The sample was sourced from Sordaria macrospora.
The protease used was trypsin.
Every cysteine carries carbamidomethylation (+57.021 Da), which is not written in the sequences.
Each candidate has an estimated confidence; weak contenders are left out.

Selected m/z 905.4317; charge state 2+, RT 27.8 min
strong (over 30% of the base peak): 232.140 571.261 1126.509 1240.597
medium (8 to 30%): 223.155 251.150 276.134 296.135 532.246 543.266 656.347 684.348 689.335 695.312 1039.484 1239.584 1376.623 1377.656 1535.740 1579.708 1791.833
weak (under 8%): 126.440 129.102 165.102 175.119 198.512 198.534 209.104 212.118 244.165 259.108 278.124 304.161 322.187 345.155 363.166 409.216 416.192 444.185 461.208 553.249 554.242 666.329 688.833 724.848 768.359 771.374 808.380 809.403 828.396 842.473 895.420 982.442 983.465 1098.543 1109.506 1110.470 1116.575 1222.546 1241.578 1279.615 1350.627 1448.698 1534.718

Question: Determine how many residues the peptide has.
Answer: 17 residues.

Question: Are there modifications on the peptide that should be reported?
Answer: Nope.

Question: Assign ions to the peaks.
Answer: 175.119 (y1+), 209.104 (int AH), 223.155 (int HI-CO), 232.140 (y2+), 251.150 (int HI), 259.108 (b2-NH3+), 276.134 (b2+), 278.124 (int SAH-H2O), 296.135 (int SAH), 322.187 (int AHI), 345.155 (b3-H2O+), 363.166 (b3+), 409.216 (int SAHI), 416.192 (b4-H2O+), 444.185 (y4-NH3+), 461.208 (y4+), 532.246 (y5+), 543.266 (a5+), 553.249 (b5-H2O+), 554.242 (b5-NH3+), 571.261 (b5+), 656.347 (a6+), 666.329 (b6-H2O+), 684.348 (b6+), 688.833 (y13++), 695.312 (y6+), 771.374 (b7+), 828.396 (b8+), 895.420 (y8+), 1039.484 (y10+), 1126.509 (y11+), 1239.584 (y12+), 1534.718 (y15+)

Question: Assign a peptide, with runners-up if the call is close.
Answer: FQSAHISGSSIYANDGR
How sure: high, 99%

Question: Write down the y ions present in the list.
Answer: y1, y2, y4, y5, y6, y8, y10, y11, y12, y13 and y15.

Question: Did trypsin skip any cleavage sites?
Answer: None were missed.

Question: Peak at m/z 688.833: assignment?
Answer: The ion y13++ gives the peak at m/z 688.833; it corresponds to the last 13 residues (HISGSSIYANDGR), charge 2+.

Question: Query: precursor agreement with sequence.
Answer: The mass error is +2.6 ppm, as the calculated m/z is 905.4294.